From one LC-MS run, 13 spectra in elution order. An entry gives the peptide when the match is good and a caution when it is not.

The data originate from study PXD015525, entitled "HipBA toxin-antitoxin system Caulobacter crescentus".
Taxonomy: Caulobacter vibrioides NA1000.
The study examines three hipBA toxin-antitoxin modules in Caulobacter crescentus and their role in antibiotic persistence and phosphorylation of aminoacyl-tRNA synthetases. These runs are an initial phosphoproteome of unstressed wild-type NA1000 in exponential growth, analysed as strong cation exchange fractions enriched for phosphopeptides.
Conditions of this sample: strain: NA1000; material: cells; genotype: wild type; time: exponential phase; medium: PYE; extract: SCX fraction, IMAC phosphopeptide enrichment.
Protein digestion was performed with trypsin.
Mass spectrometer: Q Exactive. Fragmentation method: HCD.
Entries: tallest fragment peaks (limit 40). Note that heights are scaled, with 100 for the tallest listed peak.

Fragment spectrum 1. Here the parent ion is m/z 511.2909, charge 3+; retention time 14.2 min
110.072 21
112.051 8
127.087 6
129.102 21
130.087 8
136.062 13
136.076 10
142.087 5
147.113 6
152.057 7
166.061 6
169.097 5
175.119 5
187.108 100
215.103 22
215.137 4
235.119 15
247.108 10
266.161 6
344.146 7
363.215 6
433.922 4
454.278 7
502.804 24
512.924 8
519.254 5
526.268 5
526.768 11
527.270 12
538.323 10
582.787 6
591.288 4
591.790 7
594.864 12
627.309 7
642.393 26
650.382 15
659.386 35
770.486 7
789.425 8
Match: DVELAPHKPERLK
Confidence in the match: 0.99
Alternatives: none found
Molecular formula: C68H114N20O20 | Theoretical neutral mass: 1530.8518 Da | Precursor error: -0.6 ppm | Explained intensity: 70% | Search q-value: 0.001 | Protein match: phosphoenolpyruvate--protein phosphotransferase (ptsP, A0A0H3C823)
Peak assignments: y1 147.113, y5 642.393, y6 770.486, y7++ 454.278, y8++ 502.804, y9++ 538.323, y10++ 594.864, y11++ 659.386, b2 215.103, b3 344.146, y1-H2O 129.102, y1-NH3 130.087, y11-H2O++ 650.382, a2 187.108, internal AP 169.097, internal PH 235.119, internal HK 266.161, internal PHK 363.215, imm H 110.072

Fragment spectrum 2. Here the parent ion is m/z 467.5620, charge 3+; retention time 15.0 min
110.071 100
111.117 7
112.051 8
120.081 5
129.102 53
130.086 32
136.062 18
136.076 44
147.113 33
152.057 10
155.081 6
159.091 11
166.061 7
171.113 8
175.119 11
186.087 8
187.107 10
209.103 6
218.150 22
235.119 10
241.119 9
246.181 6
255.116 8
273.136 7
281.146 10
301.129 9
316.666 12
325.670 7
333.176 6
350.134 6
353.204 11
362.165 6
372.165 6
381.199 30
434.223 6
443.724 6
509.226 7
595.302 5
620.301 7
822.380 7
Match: RSHPTAMWTDAK
Confidence in the match: 0.99
Alternatives: none found
Molecular formula: C60H93N19O18S | Theoretical neutral mass: 1399.6667 Da | Precursor error: -1.8 ppm | Explained intensity: 63% | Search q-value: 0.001 | Protein match: Epoxyqueuosine reductase (queG, A0A0H3CD15)
Peak assignments: y1 147.113, y2 218.150, y3 333.176, y4 434.223, y5 620.301, y7 822.380, b3 381.199, b6++ 325.670, y1-H2O 129.102, y1-NH3 130.086, y4-NH3++ 209.103, b5-H2O++ 281.146, b6-H2O++ 316.666, a3 353.204, internal HP 235.119, imm H 110.071, imm W 159.091

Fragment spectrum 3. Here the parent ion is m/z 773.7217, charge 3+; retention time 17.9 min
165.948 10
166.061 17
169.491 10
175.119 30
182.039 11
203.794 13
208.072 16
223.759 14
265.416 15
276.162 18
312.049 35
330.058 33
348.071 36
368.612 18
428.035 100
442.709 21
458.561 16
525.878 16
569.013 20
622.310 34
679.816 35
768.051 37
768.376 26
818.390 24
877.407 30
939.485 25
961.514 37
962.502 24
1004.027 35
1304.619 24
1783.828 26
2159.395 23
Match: KRFEEQGRPDDNPEVFVTR
Confidence in the match: 0.60
Alternatives: none found
Peak assignments: y1 175.119, y2 276.162, y8 961.514, b10++ 622.310, b11++ 679.816, prec-NH3+++ 768.051

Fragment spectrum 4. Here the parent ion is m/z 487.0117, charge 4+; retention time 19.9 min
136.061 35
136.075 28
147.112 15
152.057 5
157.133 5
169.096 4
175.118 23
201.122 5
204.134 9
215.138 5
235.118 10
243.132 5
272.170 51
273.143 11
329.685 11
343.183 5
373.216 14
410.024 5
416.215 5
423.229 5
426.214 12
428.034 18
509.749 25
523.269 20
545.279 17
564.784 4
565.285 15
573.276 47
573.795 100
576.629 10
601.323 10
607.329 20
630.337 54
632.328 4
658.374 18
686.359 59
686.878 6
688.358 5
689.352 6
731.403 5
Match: DGRPFLITAERAERDAK
Confidence in the match: 0.99
Alternatives: none found
Molecular formula: C83H137N27O27 | Theoretical neutral mass: 1944.0177 Da | Precursor error: -0.0 ppm | Explained intensity: 52% | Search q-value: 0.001 | Protein match: LPS export ABC transporter periplasmic protein LptC (CCNA_01226, A0A0H3C7M2)
Peak assignments: y1 147.112, y6 689.352, y7++ 423.229, y9++ 523.269, y10++ 573.795, y11++ 630.337, y12++ 686.878, b5 573.276, b6 686.359, b15+++ 576.629, y2-NH3 201.122, y10-H2O++ 564.784, y10-NH3++ 565.285, a5 545.279, internal IT 215.138

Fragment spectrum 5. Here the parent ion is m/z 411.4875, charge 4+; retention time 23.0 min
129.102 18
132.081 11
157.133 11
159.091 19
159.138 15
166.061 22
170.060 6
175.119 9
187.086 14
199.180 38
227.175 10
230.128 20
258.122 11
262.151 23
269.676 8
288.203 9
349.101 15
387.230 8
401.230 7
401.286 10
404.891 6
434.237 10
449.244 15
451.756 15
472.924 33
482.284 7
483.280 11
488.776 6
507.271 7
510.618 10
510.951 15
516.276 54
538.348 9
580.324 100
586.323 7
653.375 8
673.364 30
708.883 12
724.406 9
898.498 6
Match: LLAWKEEILRESR
Confidence in the match: 0.99
Alternatives: none found
Molecular formula: C74H123N21O21 | Theoretical neutral mass: 1641.9202 Da | Precursor error: +0.4 ppm | Explained intensity: 67% | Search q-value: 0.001 | Protein match: RNA polymerase-binding transcription factor DksA (dksA, B8H0C0)
Peak assignments: y1 175.119, y2 262.151, y7++ 451.756, y8++ 516.276, y9++ 580.324, y10++ 673.364, y10+++ 449.244, y11++ 708.883, y11+++ 472.924, y12+++ 510.618, b2 227.175, y8-H2O++ 507.271, b6-NH3 724.406, b8-H2O++ 483.280, a2 199.180, internal AW-CO 230.128, internal AW 258.122, imm W 159.091, y12+++ 13C 510.951

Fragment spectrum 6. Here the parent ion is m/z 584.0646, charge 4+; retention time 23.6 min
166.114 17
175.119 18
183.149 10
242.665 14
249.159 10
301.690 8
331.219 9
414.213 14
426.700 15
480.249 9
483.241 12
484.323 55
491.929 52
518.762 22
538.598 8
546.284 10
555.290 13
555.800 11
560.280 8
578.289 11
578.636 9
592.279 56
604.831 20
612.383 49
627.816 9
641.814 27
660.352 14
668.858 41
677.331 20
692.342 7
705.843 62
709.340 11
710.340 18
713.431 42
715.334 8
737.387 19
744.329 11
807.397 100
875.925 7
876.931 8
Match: SRIDGGEHLAM(+15.99)VAGPLTGAPLVR
Confidence in the match: 0.99
Alternatives: none found
Molecular formula: C100H169N31O31S | Theoretical neutral mass: 2332.2321 Da | Precursor error: -1.2 ppm | Explained intensity: 46% | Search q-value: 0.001 | Protein match: Multifunctional fusion protein (ribA, A0A0H3C6U2)
Peak assignments: y1 175.119, y4 484.323, y4++ 242.665, y6 612.383, y7 713.431, b7 715.334, b8++ 426.700, b9++ 483.241, b10++ 518.762, b11++ 592.279, b12++ 641.814, b13++ 677.331, b14++ 705.843

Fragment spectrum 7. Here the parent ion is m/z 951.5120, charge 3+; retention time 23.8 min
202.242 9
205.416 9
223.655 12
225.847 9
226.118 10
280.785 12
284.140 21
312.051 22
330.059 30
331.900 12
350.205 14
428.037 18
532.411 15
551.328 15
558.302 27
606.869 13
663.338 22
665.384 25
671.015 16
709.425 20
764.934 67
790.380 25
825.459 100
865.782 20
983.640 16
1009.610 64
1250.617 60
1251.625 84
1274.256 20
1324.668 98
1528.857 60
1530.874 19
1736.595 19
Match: LAAPLRAHGLTVEAQPWTDPVAPSQAR
Confidence in the match: 0.60
Alternatives: none found
Peak assignments: y5 558.302, y8 825.459, y12 1324.668, b11++ 551.328, b13++ 665.384, b15 1528.857, b15++ 764.934

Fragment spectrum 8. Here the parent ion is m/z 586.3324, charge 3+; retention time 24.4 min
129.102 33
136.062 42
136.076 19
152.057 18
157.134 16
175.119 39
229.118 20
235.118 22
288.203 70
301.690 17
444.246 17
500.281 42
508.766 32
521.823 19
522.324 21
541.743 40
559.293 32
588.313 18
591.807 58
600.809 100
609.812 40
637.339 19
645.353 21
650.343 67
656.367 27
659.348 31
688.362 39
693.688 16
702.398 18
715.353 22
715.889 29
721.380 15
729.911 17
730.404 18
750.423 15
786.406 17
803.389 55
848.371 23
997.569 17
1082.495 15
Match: AARFPGDRLAELTLAR
Confidence in the match: 0.90
Alternatives: none found
Molecular formula: C77H129N25O22 | Theoretical neutral mass: 1755.9744 Da | Precursor error: +0.6 ppm | Explained intensity: 12% | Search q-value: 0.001 | Protein match: MA superfamily peptidase (CCNA_01122, A0A0H3C6I6)
Peak assignments: y1 175.119, y9++ 521.823, y12++ 656.367, y13++ 729.911, b7 715.353, y9++ 13C 522.324

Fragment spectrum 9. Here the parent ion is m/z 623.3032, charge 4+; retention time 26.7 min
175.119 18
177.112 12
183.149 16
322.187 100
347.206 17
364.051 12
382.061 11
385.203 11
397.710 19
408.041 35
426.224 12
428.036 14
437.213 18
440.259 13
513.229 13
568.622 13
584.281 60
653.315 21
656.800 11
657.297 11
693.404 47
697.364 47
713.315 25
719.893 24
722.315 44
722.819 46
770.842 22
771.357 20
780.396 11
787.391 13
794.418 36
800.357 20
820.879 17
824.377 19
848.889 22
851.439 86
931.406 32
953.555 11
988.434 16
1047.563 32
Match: MPRPGNYDGPDKDPVGPLFDFR
Confidence in the match: 0.99
Alternatives: none found
Molecular formula: C112H164N30O33S | Theoretical neutral mass: 2489.1798 Da | Precursor error: +1.6 ppm | Explained intensity: 66% | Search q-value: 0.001 | Protein match: Pectate lyase (CCNA_03254, A0A0H3CB70)
Peak assignments: y1 175.119, y2 322.187, y3 437.213, y4 584.281, y5 697.364, y6 794.418, y6++ 397.710, y7 851.439, y7++ 426.224, y9 1047.563, y14++ 780.396, b3 385.203, b6 653.315, b8 931.406, b9 988.434, b13++ 722.315, b14++ 770.842, b16++ 848.889, b13-H2O++ 713.315, b13++ 13C 722.819

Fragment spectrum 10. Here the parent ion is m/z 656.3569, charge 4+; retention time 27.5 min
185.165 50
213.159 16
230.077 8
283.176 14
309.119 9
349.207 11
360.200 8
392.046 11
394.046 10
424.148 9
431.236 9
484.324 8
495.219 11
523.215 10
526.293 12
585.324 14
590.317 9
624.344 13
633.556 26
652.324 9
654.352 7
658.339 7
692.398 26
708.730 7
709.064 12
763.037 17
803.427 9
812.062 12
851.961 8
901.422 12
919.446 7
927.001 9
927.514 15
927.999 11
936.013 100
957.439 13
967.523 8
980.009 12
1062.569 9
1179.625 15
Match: VIDNGPGVPATLRDHLFQPFVTTK
Confidence in the match: 0.90
Alternatives: none found
Molecular formula: C120H188N32O34 | Theoretical neutral mass: 2621.3966 Da | Precursor error: +0.7 ppm | Explained intensity: 54% | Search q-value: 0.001 | Protein match: histidine kinase (CCNA_01814, A0A0H3C7H1)
Peak assignments: y3 349.207, y6 692.398, y8 967.523, y14++ 851.961, y16++ 936.013, y16+++ 624.344, y19++ 1062.569, y19+++ 708.730, b2 213.159, y7-NH3 803.427, y11-NH3++ 658.339, y16-H2O++ 927.001, b22-NH3++ 1179.625, a2 185.165, internal DN 230.077, internal PATLRD 654.352, y19+++ 13C 709.064

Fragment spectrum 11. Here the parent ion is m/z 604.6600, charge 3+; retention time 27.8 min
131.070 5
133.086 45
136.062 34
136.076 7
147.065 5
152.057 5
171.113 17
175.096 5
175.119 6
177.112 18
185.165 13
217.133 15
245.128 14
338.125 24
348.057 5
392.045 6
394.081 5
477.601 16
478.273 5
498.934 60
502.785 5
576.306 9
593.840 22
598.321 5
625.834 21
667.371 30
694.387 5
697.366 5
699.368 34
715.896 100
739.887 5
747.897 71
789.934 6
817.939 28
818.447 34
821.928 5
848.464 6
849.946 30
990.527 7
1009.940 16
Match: IGFPFVM(+15.99)RPSYVLGGR
Confidence in the match: 0.99
Alternatives: none found
Molecular formula: C85H130N22O20S | Theoretical neutral mass: 1810.9552 Da | Precursor error: +1.6 ppm | Explained intensity: 64% | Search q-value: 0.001 | Protein match: Carbamoyl phosphate synthase large chain (carB, Q9A4D6)
Peak assignments: y1 175.119, y8 848.464, y9++ 502.785, y10++ 576.306, y11++ 625.834, y12++ 699.368, y13++ 747.897, y13+++ 498.934, y15++ 849.946, b2 171.113, y11-CH4SO++ 593.840, y12-CH4SO++ 667.371, y13-CH4SO++ 715.896, y15-CH4SO++ 817.939, imm Y 136.076, y15-CH4SO++ 13C 818.447

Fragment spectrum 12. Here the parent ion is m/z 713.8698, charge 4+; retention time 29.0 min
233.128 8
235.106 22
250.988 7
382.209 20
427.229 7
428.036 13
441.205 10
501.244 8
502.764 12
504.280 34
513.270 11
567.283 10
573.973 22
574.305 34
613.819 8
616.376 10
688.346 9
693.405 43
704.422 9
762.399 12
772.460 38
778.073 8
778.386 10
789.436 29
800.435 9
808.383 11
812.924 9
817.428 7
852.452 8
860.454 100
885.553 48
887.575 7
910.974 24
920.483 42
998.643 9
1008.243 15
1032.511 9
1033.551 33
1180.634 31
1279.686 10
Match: DFKLPGGGPYTPTGGQVFIMGNAMLRK
Confidence in the match: 0.90
Alternatives: none found
Molecular formula: C129H202N34O35S2 | Theoretical neutral mass: 2851.4513 Da | Precursor error: -0.4 ppm | Explained intensity: 55% | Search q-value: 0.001 | Protein match: Multifunctional fatty acid oxidation complex subunit alpha FadJ (CCNA_00074, A0A0H3C4F3)
Peak assignments: y7 789.436, y8 920.483, y9 1033.551, y10 1180.634, y11 1279.686, y16++ 860.454, y16+++ 573.973, y17++ 910.974, b4 504.280, b10 1032.511, b11++ 567.283, b16-H2O++ 778.386, a2 235.106, internal PTGGQ 441.205, y16+++ 13C 574.305

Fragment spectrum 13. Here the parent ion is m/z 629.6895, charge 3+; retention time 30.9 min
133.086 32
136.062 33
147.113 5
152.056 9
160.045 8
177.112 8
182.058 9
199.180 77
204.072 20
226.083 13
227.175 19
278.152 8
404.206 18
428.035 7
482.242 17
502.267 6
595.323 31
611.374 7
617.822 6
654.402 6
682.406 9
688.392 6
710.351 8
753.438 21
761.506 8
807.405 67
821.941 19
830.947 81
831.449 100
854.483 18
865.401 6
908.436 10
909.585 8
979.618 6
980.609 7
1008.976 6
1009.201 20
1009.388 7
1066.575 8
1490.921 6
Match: IIPRLPAFATPDLGFMK
Confidence in the match: 0.99
Alternatives: none found
Molecular formula: C90H143N21O21S | Theoretical neutral mass: 1886.0488 Da | Precursor error: -1.1 ppm | Explained intensity: 62% | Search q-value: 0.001 | Protein match: Aminotransferase domain protein (CCNA_02496, A0A0H3CAN4)
Peak assignments: y1 147.113, y2 278.152, y4 482.242, y5 595.323, y6 710.351, y7 807.405, y7++ 404.206, y15++ 830.947, b2 227.175, b7 761.506, b9 979.618, y15-H2O++ 821.941, a2 199.180, internal PRLPAF 682.406, y15++ 13C 831.449